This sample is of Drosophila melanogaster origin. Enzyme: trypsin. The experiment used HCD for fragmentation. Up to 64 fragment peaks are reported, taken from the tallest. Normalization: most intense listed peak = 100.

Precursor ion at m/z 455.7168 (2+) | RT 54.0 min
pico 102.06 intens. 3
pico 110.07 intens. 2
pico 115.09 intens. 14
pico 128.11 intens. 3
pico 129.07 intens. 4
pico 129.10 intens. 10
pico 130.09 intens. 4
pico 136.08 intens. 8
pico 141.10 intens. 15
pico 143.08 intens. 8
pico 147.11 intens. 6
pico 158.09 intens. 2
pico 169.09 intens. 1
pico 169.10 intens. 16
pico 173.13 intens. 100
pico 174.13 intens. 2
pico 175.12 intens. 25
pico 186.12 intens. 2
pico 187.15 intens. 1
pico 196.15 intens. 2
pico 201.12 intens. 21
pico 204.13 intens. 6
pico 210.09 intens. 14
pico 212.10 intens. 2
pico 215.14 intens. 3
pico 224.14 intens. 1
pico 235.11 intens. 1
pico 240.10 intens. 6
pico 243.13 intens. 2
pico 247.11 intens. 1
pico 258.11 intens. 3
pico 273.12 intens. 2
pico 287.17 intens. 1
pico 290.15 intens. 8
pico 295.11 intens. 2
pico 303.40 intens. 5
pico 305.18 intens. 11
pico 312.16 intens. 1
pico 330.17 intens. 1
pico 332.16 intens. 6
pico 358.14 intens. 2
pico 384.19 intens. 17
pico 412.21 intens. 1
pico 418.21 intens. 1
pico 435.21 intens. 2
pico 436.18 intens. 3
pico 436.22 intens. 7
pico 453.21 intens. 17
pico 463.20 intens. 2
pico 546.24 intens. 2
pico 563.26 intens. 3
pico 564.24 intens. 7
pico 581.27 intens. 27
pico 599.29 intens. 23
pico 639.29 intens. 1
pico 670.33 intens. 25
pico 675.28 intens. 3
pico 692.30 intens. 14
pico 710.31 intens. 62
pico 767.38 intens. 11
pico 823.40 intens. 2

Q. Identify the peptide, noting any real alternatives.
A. SLEQYDR (almost certain, 99%)

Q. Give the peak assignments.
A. immonium E at 102.06, immonium Y at 136.08, y1-NH3 at 158.09, a2 at 173.13, y1 at 175.12, b2 at 201.12, internal-LE-CO at 215.14, internal-EQ-H2O at 240.10, internal-LE at 243.13, internal-EQ at 258.11, y2-NH3 at 273.12, y2 at 290.15, b3-H2O at 312.16, b3 at 330.17, y3-NH3 at 436.18, y3 at 453.21, y4-H2O at 563.26, y4-NH3 at 564.24, y4 at 581.27, y5-H2O at 692.30, y5 at 710.31, y6 at 823.40

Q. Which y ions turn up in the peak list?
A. y1, y2, y3, y4, y5 and y6.

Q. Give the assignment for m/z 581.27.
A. m/z 581.27, ion y4, the last 4 residues (QYDR), charge 1+.

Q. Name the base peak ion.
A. The peak at m/z 173.13 belongs to a2, i.e. the first 2 residues (SL), charge 1+, minus CO.

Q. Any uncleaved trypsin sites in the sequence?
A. None present.